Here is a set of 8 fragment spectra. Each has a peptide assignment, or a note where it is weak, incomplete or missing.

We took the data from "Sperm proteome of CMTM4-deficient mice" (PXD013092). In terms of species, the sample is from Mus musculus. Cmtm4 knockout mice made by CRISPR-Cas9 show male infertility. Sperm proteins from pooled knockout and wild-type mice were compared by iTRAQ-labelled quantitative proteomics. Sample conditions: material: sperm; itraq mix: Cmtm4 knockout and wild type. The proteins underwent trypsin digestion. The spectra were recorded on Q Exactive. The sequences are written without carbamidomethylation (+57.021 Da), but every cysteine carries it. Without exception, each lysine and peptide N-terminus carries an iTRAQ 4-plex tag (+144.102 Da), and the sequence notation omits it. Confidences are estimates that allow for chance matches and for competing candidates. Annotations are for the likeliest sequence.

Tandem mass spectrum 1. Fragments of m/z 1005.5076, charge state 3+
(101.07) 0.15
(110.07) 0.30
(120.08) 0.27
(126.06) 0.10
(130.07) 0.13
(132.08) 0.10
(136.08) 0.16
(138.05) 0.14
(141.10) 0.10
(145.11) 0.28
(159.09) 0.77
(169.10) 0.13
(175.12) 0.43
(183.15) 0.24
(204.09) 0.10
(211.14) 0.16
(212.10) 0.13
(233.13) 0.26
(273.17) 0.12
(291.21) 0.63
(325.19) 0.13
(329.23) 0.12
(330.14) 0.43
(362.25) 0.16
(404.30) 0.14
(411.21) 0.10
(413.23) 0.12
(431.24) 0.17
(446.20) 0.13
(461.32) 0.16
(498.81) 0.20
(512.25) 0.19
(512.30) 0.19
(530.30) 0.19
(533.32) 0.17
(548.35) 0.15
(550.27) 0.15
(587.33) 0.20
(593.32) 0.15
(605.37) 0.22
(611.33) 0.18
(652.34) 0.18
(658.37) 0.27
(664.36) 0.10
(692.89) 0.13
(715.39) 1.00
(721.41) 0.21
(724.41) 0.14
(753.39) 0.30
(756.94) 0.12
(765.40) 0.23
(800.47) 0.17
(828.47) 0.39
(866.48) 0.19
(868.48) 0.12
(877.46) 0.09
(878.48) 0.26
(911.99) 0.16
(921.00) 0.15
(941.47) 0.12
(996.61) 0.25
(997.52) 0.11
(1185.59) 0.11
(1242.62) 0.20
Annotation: 715.39: b7; 159.09: imm. W; 291.21: y1; 828.47: b8; 145.11: whole tag; 658.37: b6; 878.48: y7; 183.15: internal IP-CO; 765.40: y6; 605.37: y5; 587.33: b5; 530.30: b4; 512.30: b4-H2O; 800.47: a8; 431.24: b3; 136.08: imm. Y; 461.32: y3; 211.14: internal IP; 101.07: imm. Q; 548.35: y4; 404.30: y2; 169.10: internal PA; 273.17: b1; 413.23: b3-H2O; 141.10: internal PA-CO
First choice: QASVGAGIPYSVPAWSCQMICGSGLK selected as M+2 - 98%
Mods: only the fixed ones
Measured neutral mass: 3013.501 Da (M+2 peak)
Order not fixed by the main ion series: A2-S3, P9-M19

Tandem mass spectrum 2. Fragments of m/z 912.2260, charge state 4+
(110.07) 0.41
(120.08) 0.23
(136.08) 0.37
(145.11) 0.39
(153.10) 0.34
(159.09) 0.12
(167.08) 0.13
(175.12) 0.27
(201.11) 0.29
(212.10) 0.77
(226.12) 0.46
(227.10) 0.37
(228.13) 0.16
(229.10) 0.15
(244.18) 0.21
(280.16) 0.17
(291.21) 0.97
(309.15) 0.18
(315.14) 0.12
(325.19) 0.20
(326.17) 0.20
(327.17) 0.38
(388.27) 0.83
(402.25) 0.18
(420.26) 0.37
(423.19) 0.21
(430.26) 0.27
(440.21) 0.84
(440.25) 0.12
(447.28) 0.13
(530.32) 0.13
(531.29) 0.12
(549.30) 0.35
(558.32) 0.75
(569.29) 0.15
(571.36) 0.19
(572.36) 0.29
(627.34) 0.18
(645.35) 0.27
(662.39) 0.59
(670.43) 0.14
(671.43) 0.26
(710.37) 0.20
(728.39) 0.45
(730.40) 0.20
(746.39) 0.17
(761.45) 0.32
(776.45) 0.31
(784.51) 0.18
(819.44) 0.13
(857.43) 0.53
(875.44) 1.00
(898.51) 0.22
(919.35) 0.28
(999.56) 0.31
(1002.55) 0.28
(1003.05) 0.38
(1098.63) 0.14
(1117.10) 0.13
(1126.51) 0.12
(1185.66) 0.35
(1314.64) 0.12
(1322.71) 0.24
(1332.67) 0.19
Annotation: 875.44: b6; 291.21: y1; 440.21: internal PNLD; 212.10: internal PN; 558.32: b3; 662.39: y4; 857.43: b6-H2O; 226.12: internal PQ; 728.39: b5-H2O; 110.07: imm. H; 145.11: whole tag; 1003.05: y16++ isotope; 327.17: internal PQT; 227.10: internal EP; 420.26: y2; 1185.66: y9; 549.30: y3; 761.45: y5; 999.56: y7; 201.11: internal PM-CO; 1002.55: y16++; 430.26: b2; 645.35: b4; 1322.71: y10; 898.51: y6; 244.18: b1; 325.19: internal PNL; 309.15: internal PQT-H2O; 402.25: y2-H2O; 627.34: b4-H2O; 746.39: b5; 228.13: internal NL; 569.29: internal PQTLE; 229.10: internal PM; 1098.63: y8; 530.32: a3; 159.09: imm. W; 315.14: internal WQ; 531.29: y3-H2O; 440.25: internal PQTL; 1314.64: b10
First choice: VWQSTEPNLDVPMPQTLELHSVTHVIEEK selected as M+1 - 90%; else VWQSTEPNLDVPMPQ[+0.9840]TLELHSVTHVIEEK - 5%
The extra dalton could be deamidation or an isotope peak.
Mods: only the fixed ones
Measured neutral mass: 3644.875 Da (M+1 peak)
Order not fixed by the main ion series: P7-D10, V11-M13, P14-L19

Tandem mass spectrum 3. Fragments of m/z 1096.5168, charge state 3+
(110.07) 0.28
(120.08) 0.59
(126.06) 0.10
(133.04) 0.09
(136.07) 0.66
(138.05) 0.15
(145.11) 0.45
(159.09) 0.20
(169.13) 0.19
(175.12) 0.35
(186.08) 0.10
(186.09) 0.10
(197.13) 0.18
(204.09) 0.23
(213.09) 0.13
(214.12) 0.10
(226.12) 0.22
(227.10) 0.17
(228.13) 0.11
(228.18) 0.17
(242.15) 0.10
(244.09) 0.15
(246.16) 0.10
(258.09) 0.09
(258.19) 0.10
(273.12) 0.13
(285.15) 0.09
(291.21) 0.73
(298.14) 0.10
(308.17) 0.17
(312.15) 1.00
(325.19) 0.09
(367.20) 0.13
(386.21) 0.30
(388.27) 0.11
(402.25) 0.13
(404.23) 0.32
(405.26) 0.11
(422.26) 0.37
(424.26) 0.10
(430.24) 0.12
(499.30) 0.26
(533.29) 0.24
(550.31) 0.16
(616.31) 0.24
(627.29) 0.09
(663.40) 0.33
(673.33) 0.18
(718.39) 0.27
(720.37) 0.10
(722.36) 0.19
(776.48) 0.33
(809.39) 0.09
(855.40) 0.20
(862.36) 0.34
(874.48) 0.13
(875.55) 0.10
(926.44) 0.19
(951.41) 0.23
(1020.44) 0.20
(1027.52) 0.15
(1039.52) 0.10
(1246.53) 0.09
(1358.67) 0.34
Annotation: 291.21: y1; 136.07: imm. Y; 120.08: imm. F; 145.11: whole tag; 422.26: y2; 663.40: y4; 776.48: y5; 404.23: b3; 386.21: b3-H2O; 616.31: b5; 533.29: y3-NH3; 951.41: b8; 673.33: b6; 550.31: y3; 244.09: internal GGE; 273.12: internal SNA; 875.55: y6; 246.16: b1; 214.12: internal VGG; 133.04: imm. C(cam); 285.15: internal NAV
First choice: TASPDGYDCYFDNVGGEFSNAVILQMK selected as M+1 - 85%
Mods: only the fixed ones
Measured neutral mass: 3286.529 Da (M+1 peak)
Order not fixed by the main ion series: A2-S3, P4-D5, Y7-D8, C9-A21

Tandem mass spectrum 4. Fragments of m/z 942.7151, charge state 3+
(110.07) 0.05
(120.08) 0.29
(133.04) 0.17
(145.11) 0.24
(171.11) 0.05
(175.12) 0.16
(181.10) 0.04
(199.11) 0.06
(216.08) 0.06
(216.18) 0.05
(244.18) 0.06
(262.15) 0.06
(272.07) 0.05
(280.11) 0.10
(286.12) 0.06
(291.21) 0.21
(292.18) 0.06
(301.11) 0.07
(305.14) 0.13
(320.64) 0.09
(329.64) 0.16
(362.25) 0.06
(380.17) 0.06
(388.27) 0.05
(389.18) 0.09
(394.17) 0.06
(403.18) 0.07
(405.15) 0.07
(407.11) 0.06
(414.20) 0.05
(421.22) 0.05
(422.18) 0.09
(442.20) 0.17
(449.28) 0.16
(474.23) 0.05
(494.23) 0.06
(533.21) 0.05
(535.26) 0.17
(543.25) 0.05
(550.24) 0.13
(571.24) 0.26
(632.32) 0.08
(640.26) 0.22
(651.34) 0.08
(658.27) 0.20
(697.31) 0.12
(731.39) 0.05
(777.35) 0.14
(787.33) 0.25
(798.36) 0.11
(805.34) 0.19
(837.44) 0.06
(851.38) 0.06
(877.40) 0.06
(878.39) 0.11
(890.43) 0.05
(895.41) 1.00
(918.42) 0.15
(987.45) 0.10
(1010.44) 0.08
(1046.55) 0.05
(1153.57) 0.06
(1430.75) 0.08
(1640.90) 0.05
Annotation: 895.41: y7; 120.08: imm. F; 571.24: b3; 787.33: b5-H2O; 145.11: whole tag; 640.26: b4-H2O; 658.27: b4; 805.34: b5; 442.20: b2; 133.04: imm. C(cam); 329.64: b4++; 175.12: y1; 918.42: b6; 777.35: a5; 550.24: y4; 305.14: b1; 697.31: y5; 878.39: y7-NH3; 798.36: y6; 422.18: y3; 320.64: b4-H2O++; 1010.44: y8; 405.15: y3-NH3; 301.11: internal N[+0.9840]GQ; 403.18: b5++; 199.11: internal PT; 407.11: internal CMD; 286.12: b3++; 394.17: b5-H2O++; 877.40: y7-H2O; 262.15: y2; 171.11: internal PT-CO; 414.20: a2; 533.21: y4-NH3; 543.25: a3; 110.07: imm. H; 474.23: internal PTFQ; 890.43: a6; 181.10: internal PT-H2O
First choice: CHESFLCFN[+0.9840]GQCMDPTFQCSR - 85%
Mods: deamidation on N9
Mass error: -0.4 ppm
Measured neutral mass: 2825.123 Da
Order not fixed by the main ion series: C7-M13

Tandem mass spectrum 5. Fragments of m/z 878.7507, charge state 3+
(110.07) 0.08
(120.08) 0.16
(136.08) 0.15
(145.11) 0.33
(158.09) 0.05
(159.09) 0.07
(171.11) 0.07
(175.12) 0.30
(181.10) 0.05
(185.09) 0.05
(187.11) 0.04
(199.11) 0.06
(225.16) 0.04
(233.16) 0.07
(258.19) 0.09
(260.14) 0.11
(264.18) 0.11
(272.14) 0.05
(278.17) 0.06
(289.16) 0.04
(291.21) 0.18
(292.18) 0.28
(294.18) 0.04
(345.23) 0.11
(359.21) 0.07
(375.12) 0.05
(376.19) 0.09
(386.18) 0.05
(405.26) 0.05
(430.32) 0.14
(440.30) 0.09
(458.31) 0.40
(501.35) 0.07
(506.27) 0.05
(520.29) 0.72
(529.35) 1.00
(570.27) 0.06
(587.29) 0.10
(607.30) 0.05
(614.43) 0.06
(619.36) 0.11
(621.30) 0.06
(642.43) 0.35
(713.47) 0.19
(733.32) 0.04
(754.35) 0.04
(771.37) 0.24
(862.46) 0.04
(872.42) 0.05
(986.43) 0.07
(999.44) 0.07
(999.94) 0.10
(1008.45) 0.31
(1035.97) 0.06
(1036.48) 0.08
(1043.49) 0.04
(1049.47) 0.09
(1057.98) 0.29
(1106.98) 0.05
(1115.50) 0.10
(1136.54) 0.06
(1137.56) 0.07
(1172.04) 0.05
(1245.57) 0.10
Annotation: 520.29: b3; 145.11: whole tag; 1008.45: y17++; 175.12: y1; 1057.98: y18++; 292.18: b1; 771.37: y7; 120.08: imm. F; 136.08: imm. Y; 619.36: b4; 264.18: a1; 999.94: y17-NH3++; 587.29: y5; 1115.50: y19++; 1245.57: y11-NH3; 1049.47: y18-NH3++; 999.44: y17-H2O++; 171.11: internal PT-CO; 199.11: internal PT; 570.27: y5-NH3; 1172.04: y20++; 158.09: y1-NH3; 405.26: b2; 272.14: y2-NH3; 1106.98: y19-NH3++; 181.10: internal PT-H2O; 185.09: internal PS; 872.42: y8; 386.18: y3-NH3; 289.16: y2; 754.35: y7-NH3
First choice: FIDVPTLCEMLNYTPSPSNNR with a sodium ion in place of a proton (+21.982 Da) (unlocalised) - 40%
Measured neutral mass: 2633.230 Da

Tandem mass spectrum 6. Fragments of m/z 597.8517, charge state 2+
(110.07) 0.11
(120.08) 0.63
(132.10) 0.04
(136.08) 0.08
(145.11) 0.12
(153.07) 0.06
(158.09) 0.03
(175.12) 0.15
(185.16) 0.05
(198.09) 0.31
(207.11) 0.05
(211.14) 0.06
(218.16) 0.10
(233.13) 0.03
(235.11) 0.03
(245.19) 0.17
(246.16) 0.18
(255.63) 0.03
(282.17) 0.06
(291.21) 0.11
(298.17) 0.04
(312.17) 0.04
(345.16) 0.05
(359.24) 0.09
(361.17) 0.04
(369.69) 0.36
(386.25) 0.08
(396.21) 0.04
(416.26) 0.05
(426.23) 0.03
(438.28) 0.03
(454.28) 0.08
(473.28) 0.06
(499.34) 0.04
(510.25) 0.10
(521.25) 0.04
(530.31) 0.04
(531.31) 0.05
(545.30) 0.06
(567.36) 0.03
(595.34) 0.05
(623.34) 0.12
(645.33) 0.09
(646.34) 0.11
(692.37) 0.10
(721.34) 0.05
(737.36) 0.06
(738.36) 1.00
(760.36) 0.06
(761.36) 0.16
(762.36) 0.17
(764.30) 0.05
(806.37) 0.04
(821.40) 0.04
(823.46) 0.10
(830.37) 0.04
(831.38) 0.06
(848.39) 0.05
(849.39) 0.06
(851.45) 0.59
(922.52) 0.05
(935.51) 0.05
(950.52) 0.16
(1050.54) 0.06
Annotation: 738.36: b5; 851.45: b6; 369.69: b5++; 245.19: y2; 950.52: b7; 623.34: b4; 145.11: whole tag; 110.07: imm. H; 823.46: a6; 510.25: b3; 282.17: b1; 721.34: b5-NH3; 595.34: a4; 922.52: a7; 361.17: b5-NH3++; 396.21: b2; 132.10: y1; 312.17: b4++; 426.23: b6++
First choice: HNNLDLVII - 99%
Mods: only the fixed ones
Mass error: -0.1 ppm
Measured neutral mass: 1193.689 Da
Order not fixed by the main ion series: none

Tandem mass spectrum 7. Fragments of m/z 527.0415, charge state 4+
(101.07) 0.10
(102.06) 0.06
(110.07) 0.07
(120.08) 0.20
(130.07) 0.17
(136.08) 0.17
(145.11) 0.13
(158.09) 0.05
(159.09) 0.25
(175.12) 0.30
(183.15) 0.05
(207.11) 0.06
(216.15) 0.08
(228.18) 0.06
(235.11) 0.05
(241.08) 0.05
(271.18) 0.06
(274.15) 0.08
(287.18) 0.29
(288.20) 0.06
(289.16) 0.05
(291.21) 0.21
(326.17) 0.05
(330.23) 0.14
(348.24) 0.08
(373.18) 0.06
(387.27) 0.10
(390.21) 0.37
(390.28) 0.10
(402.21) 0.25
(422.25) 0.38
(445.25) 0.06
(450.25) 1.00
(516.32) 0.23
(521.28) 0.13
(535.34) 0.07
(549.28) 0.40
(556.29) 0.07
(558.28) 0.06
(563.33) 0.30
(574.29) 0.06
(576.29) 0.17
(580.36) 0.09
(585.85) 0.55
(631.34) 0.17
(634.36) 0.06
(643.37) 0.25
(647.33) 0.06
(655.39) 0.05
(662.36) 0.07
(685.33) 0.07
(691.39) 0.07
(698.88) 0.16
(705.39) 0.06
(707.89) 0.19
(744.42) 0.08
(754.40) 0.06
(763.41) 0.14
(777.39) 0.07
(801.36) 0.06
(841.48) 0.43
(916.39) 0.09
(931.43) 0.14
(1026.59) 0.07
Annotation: 450.25: b3; 585.85: y9++; 841.48: y7; 422.25: a3; 563.33: b4; 175.12: y1; 287.18: b2; 643.37: y10++; 516.32: y4; 707.89: y11++; 631.34: y5; 136.08: imm. Y; 698.88: y11-H2O++; 330.23: internal GK; 763.41: y12-NH3++; 145.11: whole tag; 387.27: y3; 101.07: imm. Q; 216.15: b1; 744.42: y6; 691.39: b5; 535.34: a4; 271.18: y2-NH3; 634.36: y10-H2O++; 445.25: internal N[+0.9840]GK; 102.06: imm. E; 207.11: internal AY-CO; 288.20: y2; 574.29: internal EN[+0.9840]GK; 235.11: internal AY; 158.09: y1-NH3; 326.17: internal PLD
First choice: AAYLQEN[+0.9840]GKPLDEVLR - 90%
Mods: deamidation on N7
Mass error: -1.9 ppm
Measured neutral mass: 2104.137 Da
Order not fixed by the main ion series: G8-K9

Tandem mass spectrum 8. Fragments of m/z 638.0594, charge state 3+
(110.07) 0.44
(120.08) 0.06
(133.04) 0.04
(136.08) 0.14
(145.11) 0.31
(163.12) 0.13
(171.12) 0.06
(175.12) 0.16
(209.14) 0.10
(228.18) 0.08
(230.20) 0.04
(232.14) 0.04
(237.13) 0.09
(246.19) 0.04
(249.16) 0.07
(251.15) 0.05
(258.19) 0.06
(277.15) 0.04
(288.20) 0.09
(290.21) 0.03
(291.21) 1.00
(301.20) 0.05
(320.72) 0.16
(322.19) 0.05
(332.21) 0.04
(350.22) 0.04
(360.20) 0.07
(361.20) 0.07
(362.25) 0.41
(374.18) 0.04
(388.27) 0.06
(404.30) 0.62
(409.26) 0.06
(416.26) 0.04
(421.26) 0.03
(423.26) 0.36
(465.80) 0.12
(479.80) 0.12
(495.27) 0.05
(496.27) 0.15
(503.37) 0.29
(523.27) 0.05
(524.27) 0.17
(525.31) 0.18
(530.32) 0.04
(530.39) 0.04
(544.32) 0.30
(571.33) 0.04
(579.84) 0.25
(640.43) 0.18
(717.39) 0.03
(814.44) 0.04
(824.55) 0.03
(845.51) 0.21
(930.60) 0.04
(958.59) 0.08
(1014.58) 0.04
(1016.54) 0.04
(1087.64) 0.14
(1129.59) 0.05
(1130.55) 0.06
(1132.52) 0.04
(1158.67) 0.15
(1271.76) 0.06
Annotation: 291.21: y1; 404.30: y2; 110.07: imm. H; 423.26: b6++; 145.11: whole tag; 544.32: b8++; 503.37: y3; 579.84: b9++; 845.51: b6; 640.43: y4; 320.72: y4++; 1158.67: b9; 1087.64: b8; 479.80: b7++; 209.14: internal HV-CO; 237.13: internal HV; 958.59: b7; 258.19: b1; 1271.76: b10; 251.15: internal IH; 322.19: internal AIH; 230.20: a1; 530.39: b2; 930.60: a7; 571.33: b9-NH3++; 350.22: internal IHV; 824.55: y6; 421.26: internal AIHV
First choice: LKGSGNLEAIHVIK selected as M+1 - 90%
Mods: only the fixed ones
Measured neutral mass: 1911.156 Da (M+1 peak)
Order not fixed by the main ion series: G3-N6